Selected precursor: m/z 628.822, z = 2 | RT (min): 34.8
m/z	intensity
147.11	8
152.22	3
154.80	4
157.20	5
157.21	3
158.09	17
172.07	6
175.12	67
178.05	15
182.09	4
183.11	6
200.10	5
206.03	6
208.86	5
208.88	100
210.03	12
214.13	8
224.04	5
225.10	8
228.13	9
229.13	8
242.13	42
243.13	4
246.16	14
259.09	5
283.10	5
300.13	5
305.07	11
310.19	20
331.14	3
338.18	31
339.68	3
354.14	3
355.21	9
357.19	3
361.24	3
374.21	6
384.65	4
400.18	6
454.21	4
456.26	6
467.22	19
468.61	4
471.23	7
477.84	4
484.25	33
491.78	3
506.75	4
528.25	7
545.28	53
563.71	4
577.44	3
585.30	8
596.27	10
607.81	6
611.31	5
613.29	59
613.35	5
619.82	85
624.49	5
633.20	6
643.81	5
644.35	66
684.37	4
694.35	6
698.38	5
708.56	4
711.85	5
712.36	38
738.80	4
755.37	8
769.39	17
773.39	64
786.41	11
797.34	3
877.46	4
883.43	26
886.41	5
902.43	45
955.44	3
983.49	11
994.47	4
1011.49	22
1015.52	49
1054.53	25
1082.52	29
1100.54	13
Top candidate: [Formyl]-GRLEEVGNQAR
ID confidence: 90%
Modified residues: formylation on the N-terminus | Explained intensity: 72% | Bonds covered: 9 of 10 | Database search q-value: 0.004 | Protein's organism: Mus musculus | Residues whose order the peaks leave open: G1-R2
Explained peaks:
y(1)-NH3	158.09
int. GN	172.07
y(1)	175.12
int. QA	200.10
a(2)	214.13
b(2)-NH3	225.10
y(2)-NH3	229.13
b(2)	242.13
int. LE	243.13
y(2)	246.16
int. EE	259.09
int. GNQ	300.13
b(3)-NH3	338.18
b(3)	355.21
y(3)-NH3	357.19
y(3)	374.21
int. EVGN	400.18
a(4)	456.26
b(4)-NH3	467.22
y(4)-NH3	471.23
b(4)	484.25
y(5)-NH3	528.25
y(5)	545.28
a(5)	585.30
b(5)-NH3	596.27
b(5)	613.29
p-H2O++	619.82
y(6)	644.35
a(6)	684.37
b(6)-H2O	694.35
b(6)	712.36
b(7)	769.39
y(7)	773.39
b(8)	883.43
y(8)	902.43
a(9)	983.49
b(9)-NH3	994.47
b(9)	1011.49
y(9)	1015.52
a(10)	1054.53
b(10)	1082.52

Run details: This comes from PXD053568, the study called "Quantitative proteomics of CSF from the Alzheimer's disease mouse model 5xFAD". Source species: Mus musculus. Recorded for this sample: material: cerebrospinal fluid. The proteins underwent trypsin digestion. The fragmentation method was HCD, and the measurements were made on Q Exactive HF.